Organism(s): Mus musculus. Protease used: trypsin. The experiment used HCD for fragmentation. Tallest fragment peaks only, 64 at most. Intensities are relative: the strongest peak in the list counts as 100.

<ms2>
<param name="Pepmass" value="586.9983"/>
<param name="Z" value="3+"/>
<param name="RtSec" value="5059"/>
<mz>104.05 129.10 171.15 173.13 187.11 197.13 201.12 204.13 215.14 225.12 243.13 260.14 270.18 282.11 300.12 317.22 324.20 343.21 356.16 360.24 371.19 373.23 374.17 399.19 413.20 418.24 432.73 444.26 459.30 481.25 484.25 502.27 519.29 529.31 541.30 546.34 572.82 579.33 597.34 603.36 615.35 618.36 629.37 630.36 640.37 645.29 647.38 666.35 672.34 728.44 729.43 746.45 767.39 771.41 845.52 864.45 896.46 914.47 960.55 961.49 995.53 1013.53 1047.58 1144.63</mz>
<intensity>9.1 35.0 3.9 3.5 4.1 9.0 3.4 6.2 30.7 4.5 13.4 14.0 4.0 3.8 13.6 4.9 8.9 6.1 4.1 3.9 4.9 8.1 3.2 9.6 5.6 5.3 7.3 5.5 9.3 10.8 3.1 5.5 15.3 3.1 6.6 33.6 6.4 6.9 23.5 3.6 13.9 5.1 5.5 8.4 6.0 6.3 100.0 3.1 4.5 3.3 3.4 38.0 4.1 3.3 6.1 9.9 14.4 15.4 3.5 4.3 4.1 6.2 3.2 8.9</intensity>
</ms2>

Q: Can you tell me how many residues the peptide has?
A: Residue count: 16.

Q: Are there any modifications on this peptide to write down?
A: No modifications to list.

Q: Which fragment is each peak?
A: 104.05 M immonium, 129.10 y1-H2O, 173.13 int. VT-CO, 187.11 y2-NH3, 201.12 int. VT, 204.13 y2, 215.14 a2, 225.12 b2-H2O, 243.13 b2, 260.14 int. MK, 282.11 int. PSD-H2O, 300.12 int. PSD, 324.20 y6++, 343.21 y3-NH3, 356.16 b3-H2O, 360.24 y3, 373.23 int. LMK, 374.17 b3, 399.19 int. PSDV, 413.20 int. LPSD, 444.26 int. TSVR, 459.30 y4, 484.25 b4-H2O, 502.27 b4, 529.31 y5-NH3, 546.34 y5, 572.82 y11++, 597.34 b5-H2O, 615.35 b5, 630.36 y6-NH3, 647.38 y6, 728.44 y7-H2O, 729.43 y7-NH3, 746.45 y7, 845.52 y8, 896.46 b8-H2O, 914.47 b8, 960.55 y9, 995.53 b9-H2O, 1013.53 b9, 1047.58 y10, 1144.63 y11

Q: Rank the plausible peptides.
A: {"ELMKLPSDVVTSVRGK": "very strong, 99%"}

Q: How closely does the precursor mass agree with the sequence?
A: The m/z should be 586.9976 in theory, so the error is +1.2 ppm.